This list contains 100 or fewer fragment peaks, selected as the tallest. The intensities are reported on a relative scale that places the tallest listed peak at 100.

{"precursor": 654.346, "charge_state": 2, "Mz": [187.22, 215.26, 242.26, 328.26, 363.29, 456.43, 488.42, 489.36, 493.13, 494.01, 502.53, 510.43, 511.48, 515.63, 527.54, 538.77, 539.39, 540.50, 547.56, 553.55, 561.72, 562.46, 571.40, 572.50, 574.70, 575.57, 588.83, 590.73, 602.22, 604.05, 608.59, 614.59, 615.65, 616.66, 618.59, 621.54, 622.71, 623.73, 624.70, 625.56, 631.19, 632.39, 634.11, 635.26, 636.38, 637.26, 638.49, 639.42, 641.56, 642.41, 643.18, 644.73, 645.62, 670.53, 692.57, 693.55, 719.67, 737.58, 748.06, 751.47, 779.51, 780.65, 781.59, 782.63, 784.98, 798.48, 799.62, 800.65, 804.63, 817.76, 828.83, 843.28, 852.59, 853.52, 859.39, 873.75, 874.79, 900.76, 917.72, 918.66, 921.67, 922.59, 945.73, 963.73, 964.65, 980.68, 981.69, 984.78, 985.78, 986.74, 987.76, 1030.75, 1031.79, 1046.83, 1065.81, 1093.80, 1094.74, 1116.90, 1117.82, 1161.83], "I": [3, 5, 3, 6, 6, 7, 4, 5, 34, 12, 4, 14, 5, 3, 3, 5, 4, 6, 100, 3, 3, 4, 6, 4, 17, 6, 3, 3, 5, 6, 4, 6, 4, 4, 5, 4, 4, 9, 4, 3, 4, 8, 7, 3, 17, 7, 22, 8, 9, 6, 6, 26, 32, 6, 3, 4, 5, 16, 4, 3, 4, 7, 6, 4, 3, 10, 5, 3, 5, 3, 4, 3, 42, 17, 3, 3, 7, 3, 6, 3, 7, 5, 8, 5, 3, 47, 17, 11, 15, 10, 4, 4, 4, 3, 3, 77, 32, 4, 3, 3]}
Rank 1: TILQDVQFTDK - confident
Monoisotopic mass: 1306.6769 Da | Bond coverage: 9 of 10 | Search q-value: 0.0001 | Precursor neutral mass: 1306.677 Da | Stretches of unproven order: T1-I2
Peak assignments:
y3 +TDK	363.29
y4 +F	510.43
y5 +Q	638.49
y6 +V	737.58
y7 +D	852.59
y8 +Q	980.68
y9 +L	1093.80
y9++	547.56
b2 +TI	215.26
b4 +LQ	456.43
b5 +D	571.40
b6 +V	670.53
b7 +Q	798.48
b8 +F	945.73
b9 +T	1046.83
b10 +D	1161.83
b5-H2O	553.55
b7-H2O	780.65
a2	187.22
a8	917.72
precursor-H2O++	645.62
y4 isotope	511.48
y5 isotope	639.42
b7 isotope	799.62
y7 isotope	853.52
y8 isotope	981.69
y9 isotope	1094.74

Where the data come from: The origin of the sample is Selaginella moellendorffii. The sample: run type: fraction series; material: green tissue; extract: native protein extract, size exclusion chromatography; fraction: SEC fraction 20. Proteins were proteolysed with trypsin. Tandem mass spectra were obtained on Orbitrap Fusion Lumos. Expect fragment mass errors of up to 0.5 m/z.